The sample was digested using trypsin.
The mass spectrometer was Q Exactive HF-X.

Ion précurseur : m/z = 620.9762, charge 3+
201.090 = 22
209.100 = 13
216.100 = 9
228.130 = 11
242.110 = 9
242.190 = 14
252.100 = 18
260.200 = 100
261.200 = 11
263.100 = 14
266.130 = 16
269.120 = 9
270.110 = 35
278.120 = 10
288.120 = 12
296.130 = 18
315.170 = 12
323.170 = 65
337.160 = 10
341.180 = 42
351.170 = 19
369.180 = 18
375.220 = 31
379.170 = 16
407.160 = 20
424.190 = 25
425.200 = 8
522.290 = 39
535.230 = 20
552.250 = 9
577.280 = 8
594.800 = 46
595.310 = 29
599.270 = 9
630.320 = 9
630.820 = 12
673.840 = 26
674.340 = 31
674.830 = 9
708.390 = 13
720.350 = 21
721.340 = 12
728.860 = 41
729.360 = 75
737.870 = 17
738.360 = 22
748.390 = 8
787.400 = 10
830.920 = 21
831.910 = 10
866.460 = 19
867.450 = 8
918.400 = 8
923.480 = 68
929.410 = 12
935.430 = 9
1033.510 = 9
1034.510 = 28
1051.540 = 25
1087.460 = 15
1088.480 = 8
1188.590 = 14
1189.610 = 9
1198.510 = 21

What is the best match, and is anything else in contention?
* EASVQSAHQGGTSVFDLK 99%

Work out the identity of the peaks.
201.090 = b2; 260.200 = y2; 263.100 = internal-FD; 270.110 = b3-H2O; 288.120 = b3; 337.160 = internal-AHQ; 369.180 = b4-H2O; 375.220 = y3; 424.190 = internal-QSAH; 522.290 = y4; 594.800 = y11++; 630.320 = y12++; 630.820 = y12++ M+1; 673.840 = y13++; 674.340 = y13++ M+1; 708.390 = y6; 728.860 = y14-H2O++; 729.360 = y14-NH3++; 737.870 = y14++; 787.400 = y15++; 830.920 = y16++; 866.460 = y8; 923.480 = y9; 1034.510 = y10-NH3; 1051.540 = y10; 1188.590 = y11

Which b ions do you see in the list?
b2 and b3.